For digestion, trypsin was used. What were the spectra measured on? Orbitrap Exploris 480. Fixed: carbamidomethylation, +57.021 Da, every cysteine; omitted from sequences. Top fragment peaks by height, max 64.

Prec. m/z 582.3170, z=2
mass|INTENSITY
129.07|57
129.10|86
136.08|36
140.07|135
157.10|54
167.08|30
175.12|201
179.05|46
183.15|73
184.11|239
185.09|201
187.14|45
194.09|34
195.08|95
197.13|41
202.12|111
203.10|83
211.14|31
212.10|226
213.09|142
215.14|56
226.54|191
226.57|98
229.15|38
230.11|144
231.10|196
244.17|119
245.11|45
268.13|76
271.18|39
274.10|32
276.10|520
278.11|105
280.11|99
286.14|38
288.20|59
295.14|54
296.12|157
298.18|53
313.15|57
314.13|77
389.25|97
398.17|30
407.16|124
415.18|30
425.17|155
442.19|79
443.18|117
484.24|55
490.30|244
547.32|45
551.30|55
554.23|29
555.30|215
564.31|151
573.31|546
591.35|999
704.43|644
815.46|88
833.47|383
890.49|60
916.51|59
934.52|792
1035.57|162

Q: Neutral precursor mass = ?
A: It comes to 1162.619 Da, via (m/z − 1.00728) × 2.

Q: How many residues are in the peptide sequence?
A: 10 residues.

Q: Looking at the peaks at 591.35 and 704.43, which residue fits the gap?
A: They sit 113.08 apart, and that matches leucine or isoleucine (L/I) (residue mass 113.08).

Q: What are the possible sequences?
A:
1) QTTEITTTLR (near certain, 99%)

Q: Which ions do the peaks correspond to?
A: 175.12 is y_1; 185.09 is TT-H2O internal; 187.14 is IT-CO internal; 197.13 is IT-H2O internal; 202.12 is a_2; 203.10 is TT internal; 212.10 is b_2-H2O; 213.09 is b_2-NH3; 215.14 is IT internal; 230.11 is b_2; 231.10 is TE internal; 271.18 is y_2-NH3; 288.20 is y_2; 313.15 is b_3-H2O; 314.13 is b_3-NH3; 389.25 is y_3; 442.19 is b_4-H2O; 443.18 is b_4-NH3; 490.30 is y_4; 573.31 is parent-H2O++; 591.35 is y_5; 704.43 is y_6; 815.46 is y_7-H2O; 833.47 is y_7; 916.51 is y_8-H2O; 934.52 is y_8; 1035.57 is y_9